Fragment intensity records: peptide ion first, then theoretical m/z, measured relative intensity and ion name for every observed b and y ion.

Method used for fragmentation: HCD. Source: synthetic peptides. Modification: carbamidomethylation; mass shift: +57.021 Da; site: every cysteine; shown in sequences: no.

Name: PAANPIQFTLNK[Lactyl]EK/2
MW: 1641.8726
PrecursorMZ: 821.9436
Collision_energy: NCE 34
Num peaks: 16
147.113 40 y1
169.097 85 b2
240.134 73 b3
276.155 12 y2
354.177 87 b4
451.230 15 b5
476.271 30 y3
590.314 47 y4
645.359 14 y10^2
703.398 24 y5
804.446 39 y6
951.515 48 y7
1079.573 57 y8
1192.657 17 y9
1289.710 100 y10
1403.753 8 y11

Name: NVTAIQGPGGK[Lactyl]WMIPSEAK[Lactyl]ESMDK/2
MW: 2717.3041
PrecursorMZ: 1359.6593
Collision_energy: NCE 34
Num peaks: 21
147.113 3 y1
214.119 21 b2
262.140 4 y2
315.166 8 b3
386.203 17 b4
393.180 2 y3
480.212 8 y4
499.287 5 b5
609.255 10 y5
684.367 4 b7
809.371 9 y6
880.408 10 y7
1009.451 4 y8
1055.536 2 b19^2
1095.579 3 b11
1096.483 4 y9
1193.535 100 y10
1281.659 2 b12
1306.620 14 y11
1437.660 9 y12
1623.739 8 y13

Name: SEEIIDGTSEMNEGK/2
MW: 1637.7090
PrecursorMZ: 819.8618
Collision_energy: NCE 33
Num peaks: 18
147.113 10 y1
204.134 10 y2
217.082 72 b2
333.177 6 y3
346.124 100 b3
447.220 15 y4
459.209 22 b4
572.293 2 b5
578.260 17 y5
707.303 9 y6
794.335 15 y7
895.383 7 y8
952.404 32 y9
1067.431 54 y10
1180.515 44 y11
1293.599 9 y12
1422.642 3 y13
1435.589 2 b13

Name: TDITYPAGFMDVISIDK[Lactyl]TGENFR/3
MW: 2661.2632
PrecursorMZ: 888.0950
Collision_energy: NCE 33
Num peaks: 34
175.119 15 y1
217.082 23 b2
322.187 13 y2
330.166 15 b3
362.175 2 y6^2
431.214 18 b4
436.230 19 y3
462.233 3 y7^2
519.746 1 y8^2
565.273 10 y4
594.277 10 b5
622.294 57 y5
691.330 4 b6
723.342 66 y6
762.367 2 b7
819.388 3 b8
923.458 51 y7
966.457 5 b9
1035.004 6 y18^2
1038.485 91 y8
1097.497 1 b10
1116.536 3 y19^2
1151.569 32 y9
1212.524 7 b11
1223.602 1 y21^2
1238.601 100 y10
1311.593 4 b12
1351.685 37 y11
1450.754 9 y12
1565.781 13 y13
1696.821 6 y14
1843.890 1 y15
1900.911 2 y16
1971.948 1 y17